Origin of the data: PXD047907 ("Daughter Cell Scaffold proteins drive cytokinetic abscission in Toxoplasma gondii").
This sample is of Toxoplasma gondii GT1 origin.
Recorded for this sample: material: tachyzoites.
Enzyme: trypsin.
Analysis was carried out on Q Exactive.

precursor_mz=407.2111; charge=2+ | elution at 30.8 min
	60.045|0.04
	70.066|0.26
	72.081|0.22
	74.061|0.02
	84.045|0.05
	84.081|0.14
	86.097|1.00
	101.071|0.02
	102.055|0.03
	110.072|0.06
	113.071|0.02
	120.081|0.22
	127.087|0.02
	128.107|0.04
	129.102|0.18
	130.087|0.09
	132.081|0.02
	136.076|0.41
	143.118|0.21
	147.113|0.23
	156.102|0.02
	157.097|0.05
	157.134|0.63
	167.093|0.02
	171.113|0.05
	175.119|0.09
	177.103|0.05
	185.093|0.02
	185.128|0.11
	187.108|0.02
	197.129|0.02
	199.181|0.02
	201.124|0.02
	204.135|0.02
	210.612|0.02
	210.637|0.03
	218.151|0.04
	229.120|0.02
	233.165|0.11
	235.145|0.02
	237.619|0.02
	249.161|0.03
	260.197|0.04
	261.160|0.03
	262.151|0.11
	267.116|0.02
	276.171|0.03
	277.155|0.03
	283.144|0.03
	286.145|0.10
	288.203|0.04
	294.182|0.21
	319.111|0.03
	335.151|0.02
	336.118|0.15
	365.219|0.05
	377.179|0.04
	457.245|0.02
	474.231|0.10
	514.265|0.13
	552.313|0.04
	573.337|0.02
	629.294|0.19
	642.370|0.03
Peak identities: {"147.113": "y1 +K", "294.182": "y2 +F", "457.245": "y3 +Y", "514.265": "y4 +G", "629.294": "y5 +D", "185.128": "b2 +AL", "129.102": "y1-H2O", "130.087": "y1-NH3", "276.171": "y2-H2O", "277.155": "y2-NH3", "157.134": "a2", "201.124": "int LD-CO", "229.120": "int LD", "336.118": "int DGY", "84.081": "K-NH3 immonium", "86.097": "L/I immonium", "120.081": "F immonium", "136.076": "Y immonium"}
First choice: ALDGYFK (confident, 99%)
Modified residues: none
Formula: C39H56N8O11
Calculated mass: 812.4069 Da
Share of listed intensity explained: 62%
Source protein: C3H1-type domain-containing protein (TGGT1_306400, S7UHB0)
Position in protein: 1336-1342